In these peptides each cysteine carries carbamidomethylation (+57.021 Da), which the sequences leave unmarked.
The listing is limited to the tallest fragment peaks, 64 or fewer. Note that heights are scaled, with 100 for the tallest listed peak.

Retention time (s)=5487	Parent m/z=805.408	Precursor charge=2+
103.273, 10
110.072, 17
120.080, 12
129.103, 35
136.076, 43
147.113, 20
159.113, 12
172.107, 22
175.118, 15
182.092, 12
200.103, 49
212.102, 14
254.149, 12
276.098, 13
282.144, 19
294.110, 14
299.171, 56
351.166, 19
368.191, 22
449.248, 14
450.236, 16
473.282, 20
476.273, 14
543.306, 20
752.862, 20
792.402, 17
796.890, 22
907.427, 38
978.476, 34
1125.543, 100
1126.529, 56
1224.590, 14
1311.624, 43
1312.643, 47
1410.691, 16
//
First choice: QAVSVFADTQSSEIK, probability 99%
Calculated mass: 1608.7995 Da | Bond coverage: 9 of 14 | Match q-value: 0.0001
Peak identities:
147.113: y1
476.273: y4
792.402: y7
907.427: y8
978.476: y9
1125.543: y10
1224.590: y11
1311.624: y12
1410.691: y13
200.103: b2
299.171: b3
129.103: y1-H2O
182.092: b2-H2O
282.144: b3-NH3
368.191: b4-H2O
172.107: a2
796.890: prec-NH3 2+
120.080: immonium F

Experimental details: For digestion, trypsin was used. Mass spectrometer used: Q Exactive.